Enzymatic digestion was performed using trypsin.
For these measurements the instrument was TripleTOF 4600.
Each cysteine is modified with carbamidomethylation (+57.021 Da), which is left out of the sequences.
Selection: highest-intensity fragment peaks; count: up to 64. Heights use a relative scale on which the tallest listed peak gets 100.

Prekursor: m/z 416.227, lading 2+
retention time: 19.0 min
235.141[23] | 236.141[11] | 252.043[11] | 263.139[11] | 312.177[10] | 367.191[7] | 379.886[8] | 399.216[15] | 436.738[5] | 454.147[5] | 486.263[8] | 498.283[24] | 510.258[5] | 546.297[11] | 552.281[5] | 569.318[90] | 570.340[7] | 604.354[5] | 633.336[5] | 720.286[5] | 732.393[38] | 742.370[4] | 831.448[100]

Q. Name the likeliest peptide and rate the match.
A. VYAVSHR (0.99)

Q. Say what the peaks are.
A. a2 at 235.141 | b2 at 263.139 | y2 at 312.177 | y3 at 399.216 | y4 at 498.283 | y5-17 at 552.281 | y5 at 569.318 | y6 at 732.393 | p at 831.448

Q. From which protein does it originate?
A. MICOS complex subunit (XELAEV_18038919mg, A0A974C6J3), residues 163 to 169 (other genes whose proteins hold it: 2).